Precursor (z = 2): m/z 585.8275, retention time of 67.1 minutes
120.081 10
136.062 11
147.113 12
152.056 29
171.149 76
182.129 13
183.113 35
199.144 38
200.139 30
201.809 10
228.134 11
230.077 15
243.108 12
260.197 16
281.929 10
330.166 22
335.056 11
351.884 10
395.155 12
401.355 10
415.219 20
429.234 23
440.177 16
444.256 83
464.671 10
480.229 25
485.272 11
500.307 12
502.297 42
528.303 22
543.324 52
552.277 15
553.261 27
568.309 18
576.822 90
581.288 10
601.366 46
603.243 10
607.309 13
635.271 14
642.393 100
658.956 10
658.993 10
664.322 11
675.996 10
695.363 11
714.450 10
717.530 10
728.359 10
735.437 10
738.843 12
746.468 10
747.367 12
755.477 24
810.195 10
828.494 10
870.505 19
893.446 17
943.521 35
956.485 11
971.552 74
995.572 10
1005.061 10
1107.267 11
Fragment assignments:
y1 147.113
y2 260.197
y4 502.297
y5 601.366
y6 714.450
y7 828.494
y8 943.521
b2 228.134
y4-NH3 485.272
b4-NH3 440.177
b5-H2O 552.277
b5-NH3 553.261
b8-H2O 893.446
a2 200.139
parent-H2O++ 576.822
Putative IDs:
- QVDNLVNQLK (high)
PTMs: none
Theoretical neutral mass: 1169.6404 Da
Precursor error: +0.0 ppm
Explained intensity: 28%
Protein: Uncharacterized protein (CHLRE_17g720450v5, A0A2K3CQA7)
Residues: 922-931
Species: Chlamydomonas reinhardtii
Likely co-fragmented peptide: VVTDIVVPATR/2 at m/z 585.35, with b2 199.144, b4 415.219, y4 444.256, b5 528.303, y5 543.324, y6 642.393, y7 755.477, y8 870.505, y9 971.552, b10 995.572

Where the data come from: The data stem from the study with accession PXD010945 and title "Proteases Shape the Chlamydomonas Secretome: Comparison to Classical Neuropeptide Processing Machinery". Source organism: Chlamydomonas reinhardtii. The digestion used trypsin. The data come from Orbitrap Fusion.